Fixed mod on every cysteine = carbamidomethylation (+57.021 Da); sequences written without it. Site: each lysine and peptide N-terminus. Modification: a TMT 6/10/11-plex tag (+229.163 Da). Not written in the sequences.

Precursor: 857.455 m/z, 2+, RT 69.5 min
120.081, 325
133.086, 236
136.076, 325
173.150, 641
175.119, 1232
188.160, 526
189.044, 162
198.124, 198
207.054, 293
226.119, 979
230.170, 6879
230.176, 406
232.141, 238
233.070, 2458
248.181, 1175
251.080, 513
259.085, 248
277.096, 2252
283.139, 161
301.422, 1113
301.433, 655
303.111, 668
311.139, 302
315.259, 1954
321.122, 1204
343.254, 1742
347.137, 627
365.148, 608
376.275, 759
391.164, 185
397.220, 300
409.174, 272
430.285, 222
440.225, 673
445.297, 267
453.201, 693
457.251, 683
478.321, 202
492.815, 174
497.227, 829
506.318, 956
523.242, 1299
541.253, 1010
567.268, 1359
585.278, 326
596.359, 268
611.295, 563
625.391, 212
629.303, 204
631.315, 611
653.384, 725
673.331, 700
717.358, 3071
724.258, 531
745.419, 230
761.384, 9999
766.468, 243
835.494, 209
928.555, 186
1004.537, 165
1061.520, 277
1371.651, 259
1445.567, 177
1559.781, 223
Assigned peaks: 175.119: y1+ +R; 232.141: y2+ +G; 457.251: y4+ +PQ; 631.315: y6+ +SS; 1061.520: y10+; 1371.651: y12+ +YF; 343.254: b1+ +I; 506.318: b2+ +Y; 653.384: b3+ +F; 766.468: b4+ +L; 440.225: y4-NH3+; 835.494: b5-H2O+; 315.259: a1+; 478.321: a2+; 625.391: a3+; 120.081: imm(F); 136.076: imm(Y); 230.170: intact tag
Peptide matches:
* IYFLSTESSPQGR - 99%
Molecular formula: C74[13C]4H121N18[15N]O24 | Calculated monoisotopic mass: 1712.8936 Da | Matched intensity: 31% | Bond coverage: 8 of 12 | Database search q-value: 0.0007 | Protein match: Inactive dipeptidyl peptidase 10 (Dpp10, Q6NXK7) | Location: 439-451 | Species: Mus musculus | Precursor neutral mass: 1712.895 Da

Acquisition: The sample originates from Mus musculus. Recorded for this sample: run type: fraction series; material: hippocampus; time: 12 months of age; extract: RIPA-insoluble fraction (8 M urea, 2% SDS); tmt mix: wild type and N40K transgenic; fraction: 30. Proteins were cut into peptides with trypsin. Note that the data were acquired on Q Exactive HF with HCD fragmentation.